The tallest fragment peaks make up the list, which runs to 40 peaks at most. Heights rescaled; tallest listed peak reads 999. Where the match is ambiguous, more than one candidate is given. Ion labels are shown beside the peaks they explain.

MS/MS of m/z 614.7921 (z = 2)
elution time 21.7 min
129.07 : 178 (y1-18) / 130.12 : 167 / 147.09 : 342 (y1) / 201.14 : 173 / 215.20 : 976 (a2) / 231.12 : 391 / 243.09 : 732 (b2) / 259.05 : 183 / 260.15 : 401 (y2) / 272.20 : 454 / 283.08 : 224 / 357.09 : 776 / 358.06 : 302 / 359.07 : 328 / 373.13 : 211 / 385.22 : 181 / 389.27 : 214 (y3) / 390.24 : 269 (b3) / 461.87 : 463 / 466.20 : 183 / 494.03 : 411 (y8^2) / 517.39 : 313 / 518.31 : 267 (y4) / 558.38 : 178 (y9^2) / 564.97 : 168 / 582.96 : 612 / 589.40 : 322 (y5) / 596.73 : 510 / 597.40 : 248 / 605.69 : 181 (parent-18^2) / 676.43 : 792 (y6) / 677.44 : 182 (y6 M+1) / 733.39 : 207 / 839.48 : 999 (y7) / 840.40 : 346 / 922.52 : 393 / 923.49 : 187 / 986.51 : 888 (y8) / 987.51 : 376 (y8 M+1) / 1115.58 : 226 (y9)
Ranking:
  LEM(+15.99)YSAEELK: secure
Formula: C53H85N11O20S; Theoretical neutral mass: 1227.5693 Da; Mass error: +0.3 ppm; Matched intensity: 53%; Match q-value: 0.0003; Protein match: Holliday junction branch migration complex subunit RuvB (ruvB, B8I1A4); Order taken from the database: none

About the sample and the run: Digestion protease: trypsin. The fragmentation method was HCD, and the measurements were made on LTQ Orbitrap Elite. Fragment tolerance: 0.5 m/z.